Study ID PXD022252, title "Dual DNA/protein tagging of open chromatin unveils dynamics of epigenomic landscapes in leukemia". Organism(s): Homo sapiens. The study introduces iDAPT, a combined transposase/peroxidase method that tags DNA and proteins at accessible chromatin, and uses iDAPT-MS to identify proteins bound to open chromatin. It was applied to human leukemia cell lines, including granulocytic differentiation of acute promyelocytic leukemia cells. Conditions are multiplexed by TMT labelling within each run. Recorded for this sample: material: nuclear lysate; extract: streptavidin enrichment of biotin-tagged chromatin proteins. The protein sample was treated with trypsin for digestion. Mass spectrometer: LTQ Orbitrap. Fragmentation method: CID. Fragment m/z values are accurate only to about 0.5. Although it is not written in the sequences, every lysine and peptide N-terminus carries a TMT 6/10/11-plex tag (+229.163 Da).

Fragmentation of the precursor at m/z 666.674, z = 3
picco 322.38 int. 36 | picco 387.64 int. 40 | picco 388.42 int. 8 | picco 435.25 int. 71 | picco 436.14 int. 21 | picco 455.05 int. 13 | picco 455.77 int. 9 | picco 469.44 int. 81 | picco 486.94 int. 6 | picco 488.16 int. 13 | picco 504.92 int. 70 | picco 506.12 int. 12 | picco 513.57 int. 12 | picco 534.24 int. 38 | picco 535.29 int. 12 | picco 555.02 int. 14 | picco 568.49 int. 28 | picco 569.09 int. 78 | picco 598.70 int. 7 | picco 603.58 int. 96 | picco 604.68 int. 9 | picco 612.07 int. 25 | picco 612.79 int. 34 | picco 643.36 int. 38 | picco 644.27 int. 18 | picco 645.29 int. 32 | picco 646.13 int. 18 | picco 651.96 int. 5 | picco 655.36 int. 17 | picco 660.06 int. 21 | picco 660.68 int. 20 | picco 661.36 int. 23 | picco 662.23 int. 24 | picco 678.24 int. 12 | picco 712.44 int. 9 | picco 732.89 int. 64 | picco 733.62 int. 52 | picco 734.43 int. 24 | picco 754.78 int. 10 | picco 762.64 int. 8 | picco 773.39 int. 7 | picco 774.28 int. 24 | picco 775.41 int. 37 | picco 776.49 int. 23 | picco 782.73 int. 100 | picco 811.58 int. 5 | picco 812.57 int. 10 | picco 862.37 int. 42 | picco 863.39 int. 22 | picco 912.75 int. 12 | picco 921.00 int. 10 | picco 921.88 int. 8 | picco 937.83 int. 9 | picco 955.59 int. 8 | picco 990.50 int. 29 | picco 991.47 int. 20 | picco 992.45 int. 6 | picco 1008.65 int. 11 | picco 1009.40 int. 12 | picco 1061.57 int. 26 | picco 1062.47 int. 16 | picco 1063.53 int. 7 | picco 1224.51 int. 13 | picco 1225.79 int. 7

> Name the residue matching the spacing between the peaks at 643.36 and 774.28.
The two peaks differ by 130.92; this matches methionine (M), residue mass 131.04.

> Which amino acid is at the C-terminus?
R = arginine.

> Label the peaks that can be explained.
435.25 (y3+), 534.24 (y4+), 662.23 (y5+), 775.41 (y6+), 862.37 (y7+), 990.50 (y8+), 1061.57 (y9+), 1224.51 (y10+), 678.24 (y11++), 811.58 (y13++), 643.36 (b3+), 322.38 (b3++), 774.28 (b4+), 387.64 (b4++), 469.44 (b5++), 504.92 (b6++), 569.09 (b7++), 732.89 (b10++), 782.73 (b11++), 912.75 (b13++), 486.94 (y8-H2O++), 488.16 (b2-H2O+), 773.39 (b11-H2O++), 612.79 (y10++ or b8++), 436.14 (y3+ M+1), 535.29 (y4+ M+1), 644.27 (b3+ M+1), 776.49 (y6+ M+1), 863.39 (y7+ M+1), 991.47 (y8+ M+1), 1062.47 (y9+ M+1)

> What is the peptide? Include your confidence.
1. FEHMYAQSLQVPYR [99%]

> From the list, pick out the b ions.
b3, b4, b5, b6, b7, b10, b11 and b13.

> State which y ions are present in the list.
y3, y4, y5, y6, y7, y8, y9, y10, y11 and y13.